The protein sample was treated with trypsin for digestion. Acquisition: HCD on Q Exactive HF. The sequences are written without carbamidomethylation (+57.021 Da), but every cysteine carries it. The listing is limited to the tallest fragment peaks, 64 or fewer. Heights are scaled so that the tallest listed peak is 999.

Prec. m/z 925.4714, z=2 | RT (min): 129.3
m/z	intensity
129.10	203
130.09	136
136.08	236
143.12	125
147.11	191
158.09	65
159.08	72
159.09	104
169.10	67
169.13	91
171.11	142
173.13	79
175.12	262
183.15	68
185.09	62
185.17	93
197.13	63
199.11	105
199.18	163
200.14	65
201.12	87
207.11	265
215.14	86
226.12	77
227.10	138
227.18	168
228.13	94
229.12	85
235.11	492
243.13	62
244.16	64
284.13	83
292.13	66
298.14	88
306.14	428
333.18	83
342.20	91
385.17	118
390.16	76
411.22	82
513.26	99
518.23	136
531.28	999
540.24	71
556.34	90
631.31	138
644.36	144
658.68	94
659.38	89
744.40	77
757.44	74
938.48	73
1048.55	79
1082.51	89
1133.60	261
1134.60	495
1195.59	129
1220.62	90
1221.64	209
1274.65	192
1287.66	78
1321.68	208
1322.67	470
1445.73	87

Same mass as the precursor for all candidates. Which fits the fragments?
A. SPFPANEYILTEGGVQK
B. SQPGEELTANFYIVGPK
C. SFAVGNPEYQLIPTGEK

C fits best.

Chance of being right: 99%
Annotated peaks: 129.10 = y1-H2O | 130.09 = y1-NH3 | 136.08 = Y immonium | 147.11 = y1 | 207.11 = a2 | 228.13 = internal AVG | 235.11 = b2 | 306.14 = b3 | 333.18 = y3 | 385.17 = internal PTGE | 390.16 = internal PEY | 513.26 = y5-H2O | 518.23 = internal PEYQ | 531.28 = y5 | 631.31 = internal PEYQL | 644.36 = y6 | 744.40 = internal PEYQLI | 757.44 = y7 | 1274.65 = y11 | 1445.73 = y13